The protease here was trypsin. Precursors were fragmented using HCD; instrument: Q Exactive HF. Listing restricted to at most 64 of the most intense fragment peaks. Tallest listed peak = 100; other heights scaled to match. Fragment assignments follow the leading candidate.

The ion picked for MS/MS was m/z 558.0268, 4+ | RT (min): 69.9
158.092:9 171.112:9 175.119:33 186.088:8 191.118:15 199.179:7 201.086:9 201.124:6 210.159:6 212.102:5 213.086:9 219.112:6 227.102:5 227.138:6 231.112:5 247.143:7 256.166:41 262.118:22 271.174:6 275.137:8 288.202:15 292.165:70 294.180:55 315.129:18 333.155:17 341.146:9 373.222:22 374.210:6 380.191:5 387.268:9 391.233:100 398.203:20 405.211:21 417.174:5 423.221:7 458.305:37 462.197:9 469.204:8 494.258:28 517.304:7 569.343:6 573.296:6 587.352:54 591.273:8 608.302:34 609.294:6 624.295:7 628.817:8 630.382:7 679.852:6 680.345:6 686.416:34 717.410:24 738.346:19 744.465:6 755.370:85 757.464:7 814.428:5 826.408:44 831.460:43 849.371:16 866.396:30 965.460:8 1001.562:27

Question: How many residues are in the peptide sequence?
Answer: Its length is 19 residues.

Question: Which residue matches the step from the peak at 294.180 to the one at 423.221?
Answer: Subtraction gives 129.041, which matches the residue mass of glutamate (E) (129.043).

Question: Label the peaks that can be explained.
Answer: b3 at 391.233 | y6 at 755.370 | b2 at 292.165 | y2 at 294.180 | y7 at 826.408 | y5 at 608.302 | y4 at 494.258 | int(FN) at 262.118 | b3-H2O at 373.222 | y3-H2O at 405.211 | int(PDGK) at 398.203 | y6-NH3 at 738.346 | int(NAE) at 315.129 | int(AFN) at 333.155 | int(FA-CO) at 191.118 | int(NA-CO) at 158.092 | int(PEN) at 341.146 | int(AE) at 201.086 | int(PD) at 213.086 | int(FNAE) at 462.197 | int(PENQ) at 469.204 | y5-NH3 at 591.273 | b2-NH3 at 275.137 | b11²⁺ at 628.817 | int(NA) at 186.088 | int(PDGKPE) at 624.295 | y3 at 423.221 | b3-NH3 at 374.210 | int(FA) at 219.112 | int(PE) at 227.102

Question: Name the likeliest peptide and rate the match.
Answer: YKVPDGKPENQFAFNAEFK (prob. 99%)

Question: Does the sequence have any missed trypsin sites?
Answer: Missed after K2; count 1.

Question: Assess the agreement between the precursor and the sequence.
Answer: By calculation the m/z is 558.0298, which means an error of -5.4 ppm.

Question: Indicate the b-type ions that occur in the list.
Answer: b2, b3 and b11.

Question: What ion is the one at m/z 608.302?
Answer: m/z 608.302, ion y5, the last 5 residues (NAEFK), charge 1+.